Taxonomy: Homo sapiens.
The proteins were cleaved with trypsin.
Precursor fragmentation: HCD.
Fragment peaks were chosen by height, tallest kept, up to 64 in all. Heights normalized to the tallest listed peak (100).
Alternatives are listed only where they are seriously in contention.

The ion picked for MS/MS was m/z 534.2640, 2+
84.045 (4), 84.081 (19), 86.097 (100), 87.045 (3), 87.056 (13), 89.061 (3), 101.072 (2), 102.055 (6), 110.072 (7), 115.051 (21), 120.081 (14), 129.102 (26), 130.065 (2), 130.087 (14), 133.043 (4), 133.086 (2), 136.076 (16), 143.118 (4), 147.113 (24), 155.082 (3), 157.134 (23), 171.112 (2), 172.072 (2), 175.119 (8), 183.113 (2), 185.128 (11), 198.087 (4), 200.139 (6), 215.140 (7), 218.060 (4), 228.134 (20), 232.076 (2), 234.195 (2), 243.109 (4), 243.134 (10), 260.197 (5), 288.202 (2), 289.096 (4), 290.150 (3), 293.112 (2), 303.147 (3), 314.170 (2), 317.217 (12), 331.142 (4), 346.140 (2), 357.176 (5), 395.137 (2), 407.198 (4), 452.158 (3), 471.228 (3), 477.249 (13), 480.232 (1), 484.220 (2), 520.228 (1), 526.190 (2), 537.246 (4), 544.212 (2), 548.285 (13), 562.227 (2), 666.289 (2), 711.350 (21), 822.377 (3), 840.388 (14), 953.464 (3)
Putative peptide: [+43.0058]-ALEYAC[+57.0215]GIK [99%]
Mods: carbamylation on the N-terminus and carbamidomethylation on C6; Elemental formula: C46H74N12O15S; Precursor error: +1.6 ppm; Backbone bonds with an ion: 8 of 8; Protein: Phospholysine phosphohistidine inorganic pyrophosphate phosphatase (LHPP, Q9H008); Residues: 175-183; Measured neutral mass: 1066.513 Da; Residues the ladder does not order: none
Ion assignments: 84.045 = imm. E-H2O; 84.081 = imm. K-NH3; 86.097 = imm. L/I; 87.056 = a1; 102.055 = imm. E; 115.051 = b1; 129.102 = y1-H2O; 130.087 = y1-NH3; 133.043 = imm. C(cam); 136.076 = imm. Y; 143.118 = internal GI-CO; 147.113 = y1; 171.112 = internal GI; 200.139 = a2; 215.140 = internal LE-CO; 218.060 = internal C[+57.0215]G; 228.134 = b2; 232.076 = internal AC[+57.0215]; 243.134 = internal LE; 260.197 = y2; 289.096 = internal AC[+57.0215]G; 293.112 = internal EY; 317.217 = y3; 331.142 = internal C[+57.0215]GI; 357.176 = b3; 395.137 = internal YAC[+57.0215]; 452.158 = internal YAC[+57.0215]G; 477.249 = y4; 548.285 = y5; 711.350 = y6; 822.377 = y7-H2O; 840.388 = y7; 953.464 = y8